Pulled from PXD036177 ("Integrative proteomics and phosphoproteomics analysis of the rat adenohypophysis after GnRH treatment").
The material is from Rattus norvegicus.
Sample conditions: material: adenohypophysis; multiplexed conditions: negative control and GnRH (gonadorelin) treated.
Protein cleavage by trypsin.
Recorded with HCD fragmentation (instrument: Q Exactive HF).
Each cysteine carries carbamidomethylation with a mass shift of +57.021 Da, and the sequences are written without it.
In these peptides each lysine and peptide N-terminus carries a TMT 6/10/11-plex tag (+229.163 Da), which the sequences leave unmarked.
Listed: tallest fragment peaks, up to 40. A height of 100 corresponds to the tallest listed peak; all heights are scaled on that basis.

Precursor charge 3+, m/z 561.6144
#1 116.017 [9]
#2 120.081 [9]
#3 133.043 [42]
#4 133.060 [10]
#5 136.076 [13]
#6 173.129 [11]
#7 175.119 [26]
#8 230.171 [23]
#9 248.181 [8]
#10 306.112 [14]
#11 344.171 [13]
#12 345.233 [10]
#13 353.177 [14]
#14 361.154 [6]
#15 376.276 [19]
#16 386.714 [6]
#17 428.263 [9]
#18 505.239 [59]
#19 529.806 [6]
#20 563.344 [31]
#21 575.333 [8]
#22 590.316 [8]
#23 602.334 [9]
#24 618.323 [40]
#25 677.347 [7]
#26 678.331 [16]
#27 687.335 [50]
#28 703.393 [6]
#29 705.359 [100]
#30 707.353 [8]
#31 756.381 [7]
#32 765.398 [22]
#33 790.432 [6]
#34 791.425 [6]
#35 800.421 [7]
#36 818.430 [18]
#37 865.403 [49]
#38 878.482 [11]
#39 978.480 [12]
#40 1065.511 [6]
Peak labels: 175.119 is y1 +R | 705.359 is y6 | 865.403 is y7 +C | 978.480 is y8 +L | 618.323 is b3 +DCL | 818.430 is b5 +SL | 1065.511 is b7 +CS | 687.335 is b4-H2O | 800.421 is b5-H2O | 590.316 is a3 | 790.432 is a5 | 361.154 is internal CLS | 133.043 is immonium C(cam) | 230.171 is intact tag
First choice: DCLSLCSLCAVR - 0.99
Modifications: only the fixed ones; Molecular formula: C65[13C]4H120N19[15N]O22S3; Calculated monoisotopic mass: 1681.8153 Da; Precursor mass error: +3.6 ppm; Backbone bonds with an ion: 6 of 11; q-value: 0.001; Source protein: Proenkephalin-B (Pdyn, P06300); Measured neutral mass: 1681.821 Da; Termini: one end was not made by the enzyme